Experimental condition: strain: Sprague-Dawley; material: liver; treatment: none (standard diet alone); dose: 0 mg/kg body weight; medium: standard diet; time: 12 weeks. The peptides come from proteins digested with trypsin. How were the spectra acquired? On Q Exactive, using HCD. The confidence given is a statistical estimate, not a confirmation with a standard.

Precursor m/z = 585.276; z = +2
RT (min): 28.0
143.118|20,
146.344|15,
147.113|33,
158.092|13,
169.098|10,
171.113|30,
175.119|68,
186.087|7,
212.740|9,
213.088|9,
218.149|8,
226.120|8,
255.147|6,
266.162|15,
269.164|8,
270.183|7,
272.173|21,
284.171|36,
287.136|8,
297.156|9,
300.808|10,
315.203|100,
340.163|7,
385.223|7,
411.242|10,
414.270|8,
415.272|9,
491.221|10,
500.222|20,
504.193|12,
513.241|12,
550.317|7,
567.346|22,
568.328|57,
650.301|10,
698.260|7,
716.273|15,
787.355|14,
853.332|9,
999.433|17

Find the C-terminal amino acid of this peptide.
Lysine [K].

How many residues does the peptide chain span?
Length: 10 residues.

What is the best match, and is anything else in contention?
{"VAPDHHNDHK": "high"}

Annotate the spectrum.
143.12 → a2
147.11 → y1
171.11 → b2
266.16 → y2-H2O
284.17 → y2
491.22 → y8-H2O 2+
500.22 → y8 2+
504.19 → int. DHHN
513.24 → y4
650.30 → y5
716.27 → int. PDHHND
787.36 → y6
999.43 → y8

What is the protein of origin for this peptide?
Cytoplasmic aconitate hydratase (Aco1, Q63270), residues 404 to 413.

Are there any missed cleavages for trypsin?
Missed cleavages: none.